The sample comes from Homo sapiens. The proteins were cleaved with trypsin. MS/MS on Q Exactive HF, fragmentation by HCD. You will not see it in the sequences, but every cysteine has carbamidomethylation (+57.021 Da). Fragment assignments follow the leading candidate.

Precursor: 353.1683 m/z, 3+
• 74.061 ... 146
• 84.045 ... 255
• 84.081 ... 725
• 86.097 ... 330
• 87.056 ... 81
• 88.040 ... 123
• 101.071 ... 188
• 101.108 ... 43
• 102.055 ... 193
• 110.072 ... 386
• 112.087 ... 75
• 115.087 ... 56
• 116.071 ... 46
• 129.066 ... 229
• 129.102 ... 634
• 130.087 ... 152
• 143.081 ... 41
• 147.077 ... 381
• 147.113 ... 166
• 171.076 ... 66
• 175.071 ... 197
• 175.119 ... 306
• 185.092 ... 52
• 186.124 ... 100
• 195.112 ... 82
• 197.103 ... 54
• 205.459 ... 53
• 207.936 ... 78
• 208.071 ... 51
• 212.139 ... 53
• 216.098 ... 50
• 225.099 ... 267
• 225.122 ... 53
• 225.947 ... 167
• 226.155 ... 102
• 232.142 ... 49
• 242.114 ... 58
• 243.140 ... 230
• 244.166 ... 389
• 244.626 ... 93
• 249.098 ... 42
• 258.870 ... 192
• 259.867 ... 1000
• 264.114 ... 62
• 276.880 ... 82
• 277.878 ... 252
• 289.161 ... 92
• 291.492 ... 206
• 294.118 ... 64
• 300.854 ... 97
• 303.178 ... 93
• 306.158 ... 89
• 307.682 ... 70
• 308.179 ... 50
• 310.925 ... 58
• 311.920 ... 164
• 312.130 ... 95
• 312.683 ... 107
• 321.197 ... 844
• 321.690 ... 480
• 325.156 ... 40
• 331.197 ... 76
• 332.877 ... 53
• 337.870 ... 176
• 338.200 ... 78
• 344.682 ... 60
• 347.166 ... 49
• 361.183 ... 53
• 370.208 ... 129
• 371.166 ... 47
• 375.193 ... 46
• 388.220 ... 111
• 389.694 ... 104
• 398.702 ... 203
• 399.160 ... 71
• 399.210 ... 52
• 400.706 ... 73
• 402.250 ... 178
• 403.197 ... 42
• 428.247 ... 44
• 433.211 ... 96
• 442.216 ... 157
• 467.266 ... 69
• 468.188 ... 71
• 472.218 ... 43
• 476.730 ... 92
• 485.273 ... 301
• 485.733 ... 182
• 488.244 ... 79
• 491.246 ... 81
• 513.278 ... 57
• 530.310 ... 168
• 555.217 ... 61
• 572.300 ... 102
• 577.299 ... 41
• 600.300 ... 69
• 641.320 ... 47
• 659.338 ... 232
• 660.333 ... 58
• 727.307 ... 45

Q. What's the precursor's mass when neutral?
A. Subtract 1.00728 from the m/z and multiply the result by 3: 1056.483 Da.

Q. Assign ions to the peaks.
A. 147.113 [y1], 74.061 [y1^2], 244.166 [y2], 331.197 [y3], 388.220 [y4], 485.273 [y5], 243.140 [y5^2], 572.300 [y6], 659.338 [y7], 398.702 [y8^2], 442.216 [y9^2], 485.733 [y10^2], 175.071 [b2], 399.160 [b4], 727.307 [b8], 129.102 [y1-H2O], 130.087 [y1-NH3], 226.155 [y2-H2O], 370.208 [y4-H2O], 467.266 [y5-H2O], 641.320 [y7-H2O], 389.694 [y8-H2O^2], 433.211 [y9-H2O^2], 476.730 [y10-H2O^2], 468.188 [b5-H2O], 555.217 [b6-H2O], 147.077 [a2], 371.166 [a4], 347.166 [precursor-H2O^3], 242.114 [SPG internal], 294.118 [SSH-H2O internal], 312.130 [SSH internal], 84.081 [imm(K-NH3)], 101.108 [imm(K)], 110.072 [imm(H)]

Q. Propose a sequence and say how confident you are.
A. SSSHSSPGSPK
Est. probability: 0.99
Other contenders: none in contention

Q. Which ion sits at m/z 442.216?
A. The m/z 442.216 peak is y9^2, meaning the last 9 residues (SHSSPGSPK), charge 2+.

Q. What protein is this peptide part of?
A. Zinc finger CCHC domain-containing protein 8 (ZCCHC8, Q6NZY4), residues 419 to 429.

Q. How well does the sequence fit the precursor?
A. Expected m/z 353.1685; deviation -0.5 ppm.

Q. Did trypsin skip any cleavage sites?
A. There are none.